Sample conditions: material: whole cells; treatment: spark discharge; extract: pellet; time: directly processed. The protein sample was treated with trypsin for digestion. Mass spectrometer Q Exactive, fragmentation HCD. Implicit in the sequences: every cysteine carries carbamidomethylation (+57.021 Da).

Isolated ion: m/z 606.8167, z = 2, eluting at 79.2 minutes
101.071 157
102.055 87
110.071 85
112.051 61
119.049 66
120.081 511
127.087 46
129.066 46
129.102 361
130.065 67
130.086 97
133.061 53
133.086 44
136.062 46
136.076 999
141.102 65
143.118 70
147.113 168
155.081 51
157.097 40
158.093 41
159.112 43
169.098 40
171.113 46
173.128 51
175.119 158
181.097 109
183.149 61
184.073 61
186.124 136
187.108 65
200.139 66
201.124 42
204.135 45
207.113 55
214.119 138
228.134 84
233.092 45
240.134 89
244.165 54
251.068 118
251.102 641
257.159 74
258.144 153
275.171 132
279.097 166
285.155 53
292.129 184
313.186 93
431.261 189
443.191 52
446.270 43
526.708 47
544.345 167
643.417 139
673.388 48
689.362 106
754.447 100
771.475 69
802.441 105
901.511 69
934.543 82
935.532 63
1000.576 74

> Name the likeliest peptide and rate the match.
DYYQVLGVQK 0.99

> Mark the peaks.
y(1) (147.113), y(2) (275.171), y(4) (431.261), y(5) (544.345), y(6) (643.417), y(7) (771.475), y(8) (934.543), b(2) (279.097), y(1)-H2O (129.102), y(1)-NH3 (130.086), y(2)-H2O (257.159), y(2)-NH3 (258.144), y(7)-NH3 (754.447), a(2) (251.102), int. LG-CO (143.118), int. GV (157.097), int. LG (171.113), int. QV-CO (200.139), int. QV (228.134), int. GVQ (285.155), int. YQ (292.129), Imm-Q (101.071), Imm-Y (136.076)

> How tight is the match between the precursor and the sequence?
The error is +0.2 ppm relative to the theoretical m/z of 606.8166.